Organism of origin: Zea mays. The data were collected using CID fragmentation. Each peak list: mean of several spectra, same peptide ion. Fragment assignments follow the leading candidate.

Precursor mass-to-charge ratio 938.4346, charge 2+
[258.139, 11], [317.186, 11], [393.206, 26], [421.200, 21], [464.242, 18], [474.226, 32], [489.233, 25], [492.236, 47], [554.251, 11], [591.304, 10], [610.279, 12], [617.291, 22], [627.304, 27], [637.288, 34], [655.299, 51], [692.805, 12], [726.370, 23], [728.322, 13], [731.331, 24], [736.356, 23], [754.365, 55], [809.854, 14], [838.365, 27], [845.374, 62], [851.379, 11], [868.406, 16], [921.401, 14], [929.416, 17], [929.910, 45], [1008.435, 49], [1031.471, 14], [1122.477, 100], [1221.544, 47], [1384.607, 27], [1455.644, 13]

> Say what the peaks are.
1122.477  y10
845.374  y8
754.365  b7
655.299  b6
1008.435  y9
1221.544  y11
492.236  b5
929.910  prec-NH3²⁺
637.288  b6-H2O
474.226  b5-H2O
838.365  y15²⁺
1384.607  y12
627.304  a6
393.206  a4
489.233  y5
731.331  y7
726.370  a7
736.356  b7-H2O
617.291  y6
421.200  b4
464.242  a5
929.416  prec-H2O²⁺
868.406  b8
809.854  y14²⁺
1031.471  b9
1455.644  y13
728.322  y13²⁺
692.805  y12²⁺
317.186  y3
851.379  b8-NH3
258.139  b3

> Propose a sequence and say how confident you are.
SLGYAYVNYNNQGDAAR
ID confidence: very high, 99%

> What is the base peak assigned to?
m/z 1122.477, ion y10, the last 10 residues (NYNNQGDAAR), charge 1+.